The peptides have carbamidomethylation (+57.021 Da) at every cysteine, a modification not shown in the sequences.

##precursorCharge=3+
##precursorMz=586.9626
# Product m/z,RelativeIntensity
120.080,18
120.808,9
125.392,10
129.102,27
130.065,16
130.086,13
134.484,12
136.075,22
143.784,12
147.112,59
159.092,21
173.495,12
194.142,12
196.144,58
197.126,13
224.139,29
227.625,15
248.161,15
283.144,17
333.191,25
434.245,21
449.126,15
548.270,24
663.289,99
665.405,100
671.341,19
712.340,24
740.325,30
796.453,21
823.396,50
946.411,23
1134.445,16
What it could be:
1) KLFYLMSNVDDNATK, probability 0.90
Modified residues: none
Precursor error: +0.1 ppm
Bonds covered: 6 of 14
Ion assignments: 665.405 (b5), 663.289 (y6), 147.112 (y1), 129.102 (y1-H2O), 548.270 (y5), 712.340 (b12-NH3²⁺), 946.411 (y9-NH3), 136.075 (imm Y), 796.453 (b6), 120.080 (imm F), 248.161 (y2), 130.086 (y1-NH3)

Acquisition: The study covers Spodoptera frugiperda and Trichoplusia ni. Experimental condition: strain: High Five; material: cells; extract: tryptic peptides, high pH reversed-phase prefractionated; method: MaxQuant Andromeda peak list, HCD FTMS. Proteolysis: trypsin. Fragment peaks have been charge-reduced to 1+ wherever their charge could be determined.